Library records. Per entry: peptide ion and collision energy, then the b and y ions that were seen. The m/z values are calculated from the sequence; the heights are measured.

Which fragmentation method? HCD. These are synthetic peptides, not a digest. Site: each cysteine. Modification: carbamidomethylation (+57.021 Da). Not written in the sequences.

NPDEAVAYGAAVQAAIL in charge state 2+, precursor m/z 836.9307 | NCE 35
[132.10, 44] [y1]
[212.10, 38] [b2]
[245.19, 56] [y2]
[527.21, 28] [b5]
[626.28, 46] [b6]
[697.32, 58] [b7]
[917.40, 55] [b9]
[988.44, 49] [b10]
[1059.47, 100] [b11]

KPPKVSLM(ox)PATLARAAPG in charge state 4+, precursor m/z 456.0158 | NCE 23
[173.09, 39] [y2]
[226.15, 2] [b2]
[244.13, 1] [y3]
[271.66, 1] [y6^2+]
[299.85, 6] [b8^3+]
[323.21, 1] [b3]
[328.20, 2] [y7^2+]
[355.88, 4] [b10^3+]
[375.75, 2] [b7^2+]
[378.72, 1] [y8^2+]
[389.56, 3] [b11^3+]
[449.26, 40] [b8^2+]
[471.27, 4] [y5]
[497.79, 5] [b9^2+]
[502.97, 2] [b14^3+]
[526.64, 10] [b15^3+]
[533.31, 9] [b10^2+]
[542.30, 19] [y6]
[550.32, 100] [b16^3+]
[583.83, 12] [b11^2+]
[640.38, 2] [b12^2+]
[655.39, 9] [y7]
[750.49, 1] [b7]
[756.44, 15] [y8]
[789.46, 1] [b15^2+]
[897.52, 1] [b8]

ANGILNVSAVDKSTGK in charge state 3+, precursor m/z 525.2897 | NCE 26
[147.11, 7] [y1]
[186.09, 14] [b2]
[204.13, 1] [y2]
[243.11, 11] [b3]
[305.18, 1] [y3]
[356.19, 3] [b4]
[367.71, 2] [y7^2+]
[392.21, 1] [y4]
[403.22, 2] [y8^2+]
[446.74, 7] [y9^2+]
[496.27, 8] [y10^2+]
[520.31, 4] [y5]
[553.30, 26] [y11^2+]
[583.32, 1] [b6]
[591.83, 1] [b12^2+]
[609.84, 100] [y12^2+]
[635.34, 5] [y6]
[635.34, 5] [b13^2+]
[666.38, 10] [y13^2+]
[694.89, 50] [y14^2+]
[714.38, 2] [b15^2+]
[734.40, 16] [y7]
[751.91, 7] [y15^2+]
[805.44, 4] [y8]
[892.47, 15] [y9]
[991.54, 3] [y10]
[1105.58, 2] [y11]

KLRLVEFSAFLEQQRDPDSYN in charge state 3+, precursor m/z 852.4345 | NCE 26
[133.06, 81] [y1]
[296.12, 37] [y2]
[383.16, 5] [y3]
[522.81, 34] [b9^2+]
[595.24, 19] [y5]
[596.35, 67] [b10^2+]
[652.89, 39] [b11^2+]
[710.26, 8] [y6]
[717.41, 34] [b12^2+]
[781.44, 17] [b13^2+]
[845.47, 16] [b14^2+]
[866.36, 19] [y7]
[923.52, 48] [b15^2+]
[981.03, 100] [b16^2+]
[994.42, 20] [y8]
[1044.62, 20] [b9]
[1087.07, 41] [b18^2+]
[1130.59, 49] [b19^2+]
[1191.69, 19] [b10]
[1212.12, 30] [b20^2+]
[1251.52, 12] [y10]

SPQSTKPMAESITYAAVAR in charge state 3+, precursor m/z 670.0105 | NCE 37
[175.12, 39] [y1]
[185.09, 30] [b2]
[246.16, 9] [y2]
[313.15, 10] [b3]
[345.22, 8] [y3]
[416.26, 29] [y4]
[429.21, 4] [b8^2+]
[487.30, 60] [y5]
[650.36, 66] [y6]
[751.41, 100] [y7]
[761.37, 5] [b14^2+]
[864.49, 21] [y8]
[912.47, 10] [y17^2+]
[951.53, 44] [y9]
[1080.57, 17] [y10]
[1151.61, 21] [y11]

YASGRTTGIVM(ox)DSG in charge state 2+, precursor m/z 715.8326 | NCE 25
[163.07, 8] [y2]
[235.11, 28] [b2]
[278.10, 17] [y3]
[322.14, 5] [b3]
[425.13, 67] [y4]
[454.24, 4] [b9^2+]
[503.77, 17] [b10^2+]
[524.20, 51] [y5]
[535.26, 6] [b5]
[555.27, 2] [y11^2+]
[577.29, 33] [b11^2+]
[598.78, 13] [y12^2+]
[634.30, 4] [y13^2+]
[634.80, 49] [b12^2+]
[636.31, 9] [b6]
[678.32, 43] [b13^2+]
[694.31, 7] [y7]
[737.36, 18] [b7]
[794.38, 9] [b8]
[795.36, 6] [y8]
[896.40, 2] [y9]
[907.46, 94] [b9]
[1006.53, 100] [b10]
[1052.50, 2] [y10]
[1109.53, 6] [y11]
[1153.57, 27] [b11]
[1196.56, 21] [y12]
[1267.59, 3] [y13]
[1268.59, 6] [b12]

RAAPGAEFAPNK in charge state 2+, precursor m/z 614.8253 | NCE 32
[147.11, 14] [y1]
[228.15, 2] [b2]
[261.16, 21] [y2]
[262.65, 2] [b6^2+]
[299.18, 7] [b3]
[327.17, 4] [b7^2+]
[358.21, 84] [y3]
[396.24, 1] [b4]
[400.71, 5] [b8^2+]
[429.25, 12] [y4]
[436.22, 3] [b9^2+]
[453.26, 3] [b5]
[465.74, 1] [y9^2+]
[484.75, 1] [b10^2+]
[524.29, 9] [b6]
[541.77, 1] [b11^2+]
[576.31, 4] [y5]
[653.34, 62] [b7]
[705.36, 1] [y6]
[800.40, 33] [b8]
[833.42, 1] [y8]
[871.44, 100] [b9]
[930.47, 3] [y9]
[968.49, 1] [b10]
[1001.51, 1] [y10]
[1072.54, 1] [y11]
[1082.54, 10] [b11]

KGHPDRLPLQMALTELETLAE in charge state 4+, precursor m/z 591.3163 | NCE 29
[148.06, 60] [y1]
[186.12, 1] [b2]
[219.10, 59] [y2]
[323.18, 3] [b3]
[332.18, 3] [y3]
[381.55, 8] [b10^3+]
[402.73, 1] [b7^2+]
[425.23, 5] [b11^3+]
[433.23, 3] [y4]
[448.91, 8] [b12^3+]
[451.25, 1] [b8^2+]
[486.61, 3] [b13^3+]
[507.80, 2] [b9^2+]
[520.29, 8] [b14^3+]
[562.27, 1] [y5]
[563.30, 16] [b15^3+]
[571.83, 18] [b10^2+]
[601.00, 10] [b16^3+]
[637.35, 14] [b11^2+]
[644.01, 12] [b17^3+]
[672.86, 36] [b12^2+]
[675.36, 1] [y6]
[677.69, 22] [b18^3+]
[729.41, 35] [b13^2+]
[739.07, 2] [b20^3+]
[779.93, 19] [b14^2+]
[844.45, 100] [b15^2+]
[900.99, 39] [b16^2+]
[901.50, 29] [b8]
[965.51, 22] [b17^2+]
[1016.04, 13] [b18^2+]

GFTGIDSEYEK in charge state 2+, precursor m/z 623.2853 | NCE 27
[147.11, 35] [y1]
[205.10, 47] [b2]
[306.14, 28] [b3]
[521.24, 33] [y9^2+]
[655.29, 20] [y5]
[770.32, 98] [y6]
[883.40, 37] [y7]
[940.43, 100] [y8]
[1041.47, 67] [y9]

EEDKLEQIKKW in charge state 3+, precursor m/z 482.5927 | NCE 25
[205.10, 15] [y1]
[231.15, 1] [y3^2+]
[259.09, 9] [b2]
[287.69, 5] [y4^2+]
[333.19, 14] [y2]
[351.72, 16] [y5^2+]
[416.24, 11] [y6^2+]
[461.29, 18] [y3]
[472.78, 25] [y7^2+]
[536.83, 26] [y8^2+]
[574.37, 19] [y4]
[594.34, 86] [y9^2+]
[615.30, 2] [b5]
[621.34, 100] [b10^2+]
[658.86, 21] [y10^2+]
[702.43, 11] [y5]
[744.34, 4] [b6]
[831.47, 2] [y6]
[872.40, 3] [b7]
[985.48, 2] [b8]

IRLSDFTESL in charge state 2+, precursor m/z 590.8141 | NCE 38
[132.10, 42] [y1]
[219.13, 53] [y2]
[270.19, 7] [b2]
[293.17, 1] [b5^2+]
[348.18, 1] [y3]
[366.71, 1] [b6^2+]
[383.28, 2] [b3]
[417.23, 4] [b7^2+]
[470.31, 5] [b4]
[481.75, 1] [b8^2+]
[585.34, 100] [b5]
[732.40, 31] [b6]
[833.45, 19] [b7]
[962.49, 30] [b8]
[1049.53, 4] [b9]
[1067.54, 1] [y9]

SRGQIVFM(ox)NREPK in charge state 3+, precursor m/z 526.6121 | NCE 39
[147.11, 20] [y1]
[215.11, 7] [b4^2+]
[244.14, 6] [b2]
[244.17, 54] [y2]
[271.66, 4] [b5^2+]
[301.16, 5] [b3]
[321.19, 3] [b6^2+]
[322.18, 1] [y5^2+]
[373.21, 1] [y3]
[394.72, 1] [b7^2+]
[395.70, 1] [y6^2+]
[429.22, 95] [b4]
[469.23, 4] [y7^2+]
[518.77, 1] [y8^2+]
[529.31, 5] [y4]
[542.30, 100] [b5]
[575.31, 1] [y9^2+]
[603.31, 16] [b10^2+]
[639.34, 1] [y10^2+]
[641.37, 38] [b6]
[643.35, 17] [y5]
[667.84, 14] [b11^2+]
[667.85, 14] [y11^2+]
[716.36, 1] [b12^2+]
[788.44, 8] [b7]
[790.39, 9] [y6]
[937.46, 11] [y7]
[1036.52, 2] [y8]

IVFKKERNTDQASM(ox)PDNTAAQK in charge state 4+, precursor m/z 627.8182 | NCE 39
[147.11, 33] [y1]
[213.16, 68] [b2]
[275.17, 19] [y2]
[346.21, 43] [y3]
[360.23, 5] [b3]
[411.23, 3] [b10^3+]
[417.25, 35] [y4]
[422.71, 30] [y8^2+]
[453.92, 6] [b11^3+]
[508.31, 4] [b8^2+]
[518.29, 22] [y5]
[616.34, 41] [b10^2+]
[632.34, 43] [y6]
[680.37, 49] [b11^2+]
[715.89, 32] [b12^2+]
[745.37, 7] [b20^3+]
[747.36, 26] [y7]
[759.41, 22] [b13^2+]
[832.92, 5] [b14^2+]
[844.42, 100] [y8]
[1231.68, 8] [b10]